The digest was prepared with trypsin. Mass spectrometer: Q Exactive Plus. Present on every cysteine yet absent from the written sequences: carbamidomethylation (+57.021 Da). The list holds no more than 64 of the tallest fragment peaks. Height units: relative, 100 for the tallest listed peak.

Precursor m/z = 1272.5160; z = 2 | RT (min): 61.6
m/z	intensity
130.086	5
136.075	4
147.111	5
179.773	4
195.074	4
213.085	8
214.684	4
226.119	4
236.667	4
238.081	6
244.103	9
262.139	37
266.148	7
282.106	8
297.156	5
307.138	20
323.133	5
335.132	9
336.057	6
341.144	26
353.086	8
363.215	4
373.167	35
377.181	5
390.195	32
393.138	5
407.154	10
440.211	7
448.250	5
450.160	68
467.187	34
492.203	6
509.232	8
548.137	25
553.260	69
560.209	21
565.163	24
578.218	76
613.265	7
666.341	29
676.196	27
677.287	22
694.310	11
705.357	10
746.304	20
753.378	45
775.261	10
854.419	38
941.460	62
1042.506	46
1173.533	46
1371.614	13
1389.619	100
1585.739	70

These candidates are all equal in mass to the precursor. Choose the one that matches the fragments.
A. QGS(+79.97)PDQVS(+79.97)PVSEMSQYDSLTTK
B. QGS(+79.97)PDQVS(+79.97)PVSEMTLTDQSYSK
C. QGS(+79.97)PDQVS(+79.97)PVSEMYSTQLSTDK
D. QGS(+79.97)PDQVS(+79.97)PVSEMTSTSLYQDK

D. Matches (b and y ions) = 7 for A, 8 for B, 8 for C and 14 for D.

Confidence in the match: confident
Ions assigned: y1-NH3 130.086, Y immonium 136.075, y1 147.111, int PD 213.085, y2 262.139, b3-NH3 336.057, int PDQ 341.144, b3 353.086, y3-NH3 373.167, y3 390.195, int YQD 407.154, int PDQV 440.211, b5-H3PO4 467.187, b5-NH3 548.137, y4 553.260, b5 565.163, y5 666.341, b6-NH3 676.196, b7-H3PO4 694.310, y6 753.378, b7-NH3 775.261, y7 854.419, y8 941.460, y9 1042.506, y10 1173.533, y12-H2O 1371.614, y12 1389.619, y14 1585.739